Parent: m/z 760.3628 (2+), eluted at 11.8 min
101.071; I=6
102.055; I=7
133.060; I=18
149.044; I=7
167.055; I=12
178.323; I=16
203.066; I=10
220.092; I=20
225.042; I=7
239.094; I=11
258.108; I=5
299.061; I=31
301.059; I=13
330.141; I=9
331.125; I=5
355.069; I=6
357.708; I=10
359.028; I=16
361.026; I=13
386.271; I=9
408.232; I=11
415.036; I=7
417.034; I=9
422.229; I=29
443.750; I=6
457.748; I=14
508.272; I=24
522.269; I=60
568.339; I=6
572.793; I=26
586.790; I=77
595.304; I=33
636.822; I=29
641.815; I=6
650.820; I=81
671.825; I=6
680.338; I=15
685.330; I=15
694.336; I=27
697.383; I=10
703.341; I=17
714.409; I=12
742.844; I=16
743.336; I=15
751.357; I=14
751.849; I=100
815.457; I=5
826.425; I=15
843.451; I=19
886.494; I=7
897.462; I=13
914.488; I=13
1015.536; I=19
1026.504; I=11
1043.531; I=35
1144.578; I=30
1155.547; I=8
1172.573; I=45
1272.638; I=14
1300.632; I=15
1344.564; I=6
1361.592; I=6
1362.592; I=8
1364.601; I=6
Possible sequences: {"[TMT6plex]-RQAEEAEEQSN": "99%"}
Mods: a TMT 6/10/11-plex tag on the N-terminus; Molecular formula: C57[13C]4H99N18[15N]O26; Bond coverage: 8 of 10
Fragment ions:
imm. Q: 101.071
imm. E: 102.055
y1: 133.060
y2-NH3: 203.066
y2: 220.092
internal EQ: 258.108
y3-H2O: 330.141
y3-NH3: 331.125
b1: 386.271
b5^2+: 422.229
b6^2+: 457.748
b7^2+: 522.269
b3-NH3: 568.339
b8^2+: 586.790
b9-H2O^2+: 641.815
b9^2+: 650.820
b10-H2O^2+: 685.330
b10^2+: 694.336
b4-NH3: 697.383
b4: 714.409
prec-H2O^2+: 751.357
prec-NH3^2+: 751.849
a5: 815.457
b5-NH3: 826.425
b5: 843.451
a6: 886.494
b6-NH3: 897.462
b6: 914.488
a7: 1015.536
b7-NH3: 1026.504
b7: 1043.531
a8: 1144.578
b8-NH3: 1155.547
b8: 1172.573
a9: 1272.638
b9: 1300.632

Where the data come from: The analysed material came from Mus musculus. The sample: strain: C57BL/6J; material: quadriceps muscle; extract: TiO2 phosphopeptide enrichment (acetyl-lysine flow-through); sex: female; mixed groups: young, aged, aged + Corylin, pooled reference. The peptides come from proteins digested with trypsin. Acquired on Orbitrap Fusion Lumos.